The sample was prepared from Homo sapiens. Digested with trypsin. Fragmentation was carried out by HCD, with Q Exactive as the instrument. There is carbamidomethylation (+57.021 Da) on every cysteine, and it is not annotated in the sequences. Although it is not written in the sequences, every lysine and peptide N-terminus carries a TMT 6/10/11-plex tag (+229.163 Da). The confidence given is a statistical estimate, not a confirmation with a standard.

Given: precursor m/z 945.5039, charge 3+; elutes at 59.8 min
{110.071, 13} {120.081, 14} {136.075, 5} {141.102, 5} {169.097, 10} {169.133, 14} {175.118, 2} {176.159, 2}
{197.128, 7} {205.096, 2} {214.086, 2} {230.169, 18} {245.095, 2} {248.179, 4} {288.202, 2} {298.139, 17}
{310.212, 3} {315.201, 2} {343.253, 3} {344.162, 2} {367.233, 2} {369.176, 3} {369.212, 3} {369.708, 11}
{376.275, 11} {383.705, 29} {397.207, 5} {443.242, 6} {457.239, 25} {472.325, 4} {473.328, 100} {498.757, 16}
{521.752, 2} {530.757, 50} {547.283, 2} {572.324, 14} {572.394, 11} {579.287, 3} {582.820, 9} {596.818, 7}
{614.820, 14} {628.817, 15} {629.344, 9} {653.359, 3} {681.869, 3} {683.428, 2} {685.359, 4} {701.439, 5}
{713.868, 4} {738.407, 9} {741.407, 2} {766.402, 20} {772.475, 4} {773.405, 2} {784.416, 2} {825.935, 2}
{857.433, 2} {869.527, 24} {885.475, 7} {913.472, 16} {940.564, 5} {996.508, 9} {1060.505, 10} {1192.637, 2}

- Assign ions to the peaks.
  110.071 immonium H; 120.081 immonium F; 136.075 immonium Y; 141.102 AP-28 internal; 169.097 AP internal; 169.133 PV-28 internal; 197.128 PV internal; 205.096 GF internal; 230.169 intact tag; 245.095 M(ox)P internal; 298.139 PAE internal; 310.212 PVL internal; 343.253 b(1); 344.162 M(ox)PV internal; 367.233 PVLG internal; 369.176 APAE internal; 376.275 y(1); 383.705 b(5)^2; 397.207 PAEV internal; 457.239 b(6)^2; 473.328 y(2); 521.752 b(7)-18^2; 530.757 b(7)^2; 572.324 b(3); 572.394 y(3); 579.287 b(8)^2; 628.817 b(9)^2; 629.344 b(4); 683.428 y(4)-18; 685.359 b(10)^2; 701.439 y(4); 713.868 b(11)^2; 738.407 a(5); 766.402 b(5); 772.475 y(5); 857.433 b(14)-18^2; 869.527 y(6); 885.475 a(6); 913.472 b(6); 940.564 y(7); 996.508 b(7)-64; 1060.505 b(7)

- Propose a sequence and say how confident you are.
  - LNDGHFM(ox)PVLGFGTYAPAEVPK, 99%